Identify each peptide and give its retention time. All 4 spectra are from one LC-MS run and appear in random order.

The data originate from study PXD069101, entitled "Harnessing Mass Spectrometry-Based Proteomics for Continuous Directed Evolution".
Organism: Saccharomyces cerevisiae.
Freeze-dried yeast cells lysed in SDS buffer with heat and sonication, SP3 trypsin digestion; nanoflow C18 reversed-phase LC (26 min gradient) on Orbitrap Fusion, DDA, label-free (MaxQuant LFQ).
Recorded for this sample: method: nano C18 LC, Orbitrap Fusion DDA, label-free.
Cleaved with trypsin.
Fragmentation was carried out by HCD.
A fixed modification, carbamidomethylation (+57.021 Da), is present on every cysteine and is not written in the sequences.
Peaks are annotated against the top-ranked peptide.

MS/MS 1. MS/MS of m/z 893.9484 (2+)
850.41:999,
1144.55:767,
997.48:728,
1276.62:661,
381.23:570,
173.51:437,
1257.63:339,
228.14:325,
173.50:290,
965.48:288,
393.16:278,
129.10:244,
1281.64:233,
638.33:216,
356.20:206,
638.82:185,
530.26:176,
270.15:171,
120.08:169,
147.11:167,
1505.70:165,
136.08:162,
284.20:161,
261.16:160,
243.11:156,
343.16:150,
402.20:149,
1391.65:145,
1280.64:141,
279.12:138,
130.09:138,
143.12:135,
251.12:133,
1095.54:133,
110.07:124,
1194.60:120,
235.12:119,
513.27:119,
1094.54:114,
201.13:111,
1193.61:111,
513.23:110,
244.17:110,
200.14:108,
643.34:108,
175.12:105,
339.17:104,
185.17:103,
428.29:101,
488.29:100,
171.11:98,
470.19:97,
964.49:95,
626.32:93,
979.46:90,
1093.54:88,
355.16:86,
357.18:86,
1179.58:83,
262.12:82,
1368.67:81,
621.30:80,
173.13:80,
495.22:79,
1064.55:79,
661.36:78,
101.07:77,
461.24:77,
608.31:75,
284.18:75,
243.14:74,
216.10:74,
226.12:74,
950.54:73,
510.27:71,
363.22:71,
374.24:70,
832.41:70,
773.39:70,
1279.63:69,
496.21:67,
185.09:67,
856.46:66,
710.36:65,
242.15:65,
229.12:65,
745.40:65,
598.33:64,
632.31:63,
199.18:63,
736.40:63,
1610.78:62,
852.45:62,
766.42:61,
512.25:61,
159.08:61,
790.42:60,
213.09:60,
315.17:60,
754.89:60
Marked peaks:
- 147.11: y1 +K
- 284.18: y2 +H
- 381.23: y3 +P
- 510.27: y4 +E
- 638.33: y5 +Q
- 850.41: y7 +PD
- 997.48: y8 +F
- 1144.55: y9 +F
- 1257.63: y10 +L
- 402.20: b4
- 530.26: b5 +Q
- 643.34: b6 +L
- 790.42: b7 +F
- 129.10: y1-H2O
- 130.09: y1-NH3
- 363.22: y3-H2O
- 621.30: y5-NH3
- 832.41: y7-H2O
- 979.46: y8-H2O
- 1368.67: y11-NH3
- 270.15: b3-H2O
- 512.25: b5-H2O
- 513.23: b5-NH3
- 626.32: b6-NH3
- 773.39: b7-NH3
- 315.17: int(SLN)
- 355.16: int(QEP)
- 356.20: int(LNQ)
- 470.19: int(PDQE)
- 101.07: immonium Q
- 110.07: immonium H
- 120.08: immonium F
Candidate: SSLNQLFFPDQEPHK - 99%
tR = 21.2 min

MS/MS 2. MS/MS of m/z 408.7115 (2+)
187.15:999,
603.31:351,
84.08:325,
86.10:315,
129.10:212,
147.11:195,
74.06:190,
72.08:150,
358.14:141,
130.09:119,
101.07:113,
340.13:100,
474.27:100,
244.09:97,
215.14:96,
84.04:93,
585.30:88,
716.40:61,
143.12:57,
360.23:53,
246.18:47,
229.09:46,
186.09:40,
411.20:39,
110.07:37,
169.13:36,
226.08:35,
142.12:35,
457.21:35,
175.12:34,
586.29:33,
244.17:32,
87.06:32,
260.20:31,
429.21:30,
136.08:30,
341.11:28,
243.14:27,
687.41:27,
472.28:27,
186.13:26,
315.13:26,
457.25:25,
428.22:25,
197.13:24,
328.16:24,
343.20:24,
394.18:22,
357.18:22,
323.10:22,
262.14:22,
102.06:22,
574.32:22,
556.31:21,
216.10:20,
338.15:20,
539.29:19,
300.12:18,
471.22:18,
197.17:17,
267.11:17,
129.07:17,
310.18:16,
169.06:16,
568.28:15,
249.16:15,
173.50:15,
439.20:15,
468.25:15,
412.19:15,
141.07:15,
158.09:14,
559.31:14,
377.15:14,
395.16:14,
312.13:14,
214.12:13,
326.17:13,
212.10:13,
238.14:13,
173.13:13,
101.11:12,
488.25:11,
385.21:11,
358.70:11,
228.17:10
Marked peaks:
- 147.11: y1 +K
- 262.14: y2 +D
- 472.28: y4 +PL
- 216.10: b2 +TN
- 129.10: y1-H2O
- 130.09: y1-NH3
- 74.06: a1
- 84.04: immonium E-H2O
- 84.08: immonium K-NH3
- 86.10: immonium L/I
- 87.06: immonium N
- 101.11: immonium K
- 102.06: immonium E
Candidate: TNEPLDK - 90%
tR = 7.3 min

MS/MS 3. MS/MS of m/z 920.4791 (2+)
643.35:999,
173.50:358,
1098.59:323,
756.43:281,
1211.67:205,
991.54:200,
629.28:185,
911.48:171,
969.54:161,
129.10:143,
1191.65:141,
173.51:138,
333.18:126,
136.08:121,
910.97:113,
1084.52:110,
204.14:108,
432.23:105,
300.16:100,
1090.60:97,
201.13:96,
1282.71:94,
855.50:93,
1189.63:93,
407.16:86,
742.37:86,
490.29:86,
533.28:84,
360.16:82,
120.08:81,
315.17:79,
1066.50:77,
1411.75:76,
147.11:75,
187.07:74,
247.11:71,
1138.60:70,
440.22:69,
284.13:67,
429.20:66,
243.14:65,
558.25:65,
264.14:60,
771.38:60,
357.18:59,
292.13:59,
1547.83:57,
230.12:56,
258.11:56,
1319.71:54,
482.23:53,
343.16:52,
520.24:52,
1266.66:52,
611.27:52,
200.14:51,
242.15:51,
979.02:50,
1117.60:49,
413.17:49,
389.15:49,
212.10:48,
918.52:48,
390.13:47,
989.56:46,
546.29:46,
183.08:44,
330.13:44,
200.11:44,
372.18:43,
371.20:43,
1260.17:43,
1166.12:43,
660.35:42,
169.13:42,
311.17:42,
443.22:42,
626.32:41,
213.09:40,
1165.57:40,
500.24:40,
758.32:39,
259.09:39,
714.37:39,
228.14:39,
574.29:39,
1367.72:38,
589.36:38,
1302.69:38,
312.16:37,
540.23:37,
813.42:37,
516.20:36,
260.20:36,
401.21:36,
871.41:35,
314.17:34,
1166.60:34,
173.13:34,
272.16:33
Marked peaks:
- 147.11: y1 +K
- 204.14: y2 +G
- 333.18: y3 +E
- 546.29: y5 +NV
- 643.35: y6 +P
- 756.43: y7 +L
- 855.50: y8 +V
- 969.54: y9 +N
- 1098.59: y10 +E
- 1211.67: y11 +I
- 1282.71: y12 +A
- 1411.75: y13 +E
- 187.07: b2 +GE
- 300.16: b3 +I
- 429.20: b4 +E
- 558.25: b5 +E
- 629.28: b6 +A
- 742.37: b7 +I
- 871.41: b8 +E
- 1084.52: b10 +NV
- 129.10: y1-H2O
- 315.17: y3-H2O
- 626.32: y6-NH3
- 540.23: b5-H2O
- 611.27: b6-H2O
- 272.16: a3
- 401.21: a4
- 714.37: a7
- 911.48: parent-H2O²⁺
- 212.10: int(PN)
- 243.14: int(EI)
- 259.09: int(EE)
- 311.17: int(PNV)
- 314.17: int(EAI)
- 330.13: int(EEA)
- 343.16: int(ENV)
- 357.18: int(IEN)
- 372.18: int(EIE)
- 440.22: int(PNVE)
- 443.22: int(IEEA)
Candidate: GEIEEAIENVLPNVEGK - 99%
tR = 27.8 min

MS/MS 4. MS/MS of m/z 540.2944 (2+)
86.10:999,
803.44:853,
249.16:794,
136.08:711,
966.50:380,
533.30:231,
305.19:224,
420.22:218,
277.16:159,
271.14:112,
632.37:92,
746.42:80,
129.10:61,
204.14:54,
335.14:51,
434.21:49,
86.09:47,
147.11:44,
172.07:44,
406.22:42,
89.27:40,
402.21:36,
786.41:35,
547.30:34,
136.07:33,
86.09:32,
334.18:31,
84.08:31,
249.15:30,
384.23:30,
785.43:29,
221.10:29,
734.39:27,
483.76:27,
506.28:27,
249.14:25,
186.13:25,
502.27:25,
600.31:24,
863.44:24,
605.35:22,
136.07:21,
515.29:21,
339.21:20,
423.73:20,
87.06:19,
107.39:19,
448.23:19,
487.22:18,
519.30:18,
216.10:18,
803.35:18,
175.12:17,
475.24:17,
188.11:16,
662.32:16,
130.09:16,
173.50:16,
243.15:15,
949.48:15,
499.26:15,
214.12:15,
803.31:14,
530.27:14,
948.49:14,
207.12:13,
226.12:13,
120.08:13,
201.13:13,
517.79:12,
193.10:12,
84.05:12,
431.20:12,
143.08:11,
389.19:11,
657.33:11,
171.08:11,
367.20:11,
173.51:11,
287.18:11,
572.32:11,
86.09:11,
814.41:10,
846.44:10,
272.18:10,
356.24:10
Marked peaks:
- 147.11: y1 +K
- 204.14: y2 +G
- 305.19: y3 +T
- 420.22: y4 +D
- 533.30: y5 +I
- 632.37: y6 +V
- 746.42: y7 +N
- 803.44: y8 +G
- 966.50: y9 +Y
- 483.76: y9²⁺
- 277.16: b2 +IY
- 334.18: b3 +G
- 448.23: b4 +N
- 547.30: b5 +V
- 129.10: y1-H2O
- 130.09: y1-NH3
- 186.13: y2-H2O
- 287.18: y3-H2O
- 402.21: y4-H2O
- 515.29: y5-H2O
- 785.43: y8-H2O
- 786.41: y8-NH3
- 948.49: y9-H2O
- 949.48: y9-NH3
- 475.24: y9-NH3²⁺
- 431.20: b4-NH3
- 530.27: b5-NH3
- 249.16: a2
- 519.30: a5
- 172.07: int(GN)
- 193.10: int(YG-CO)
- 214.12: int(NV)
- 221.10: int(YG)
- 271.14: int(GNV)
- 335.14: int(YGN)
- 384.23: int(GNVI)
- 434.21: int(YGNV)
- 84.08: immonium K-NH3
- 86.10: immonium L/I
- 87.06: immonium N
- 136.08: immonium Y
Candidate: IYGNVIDTGK - 99%
tR = 12.8 min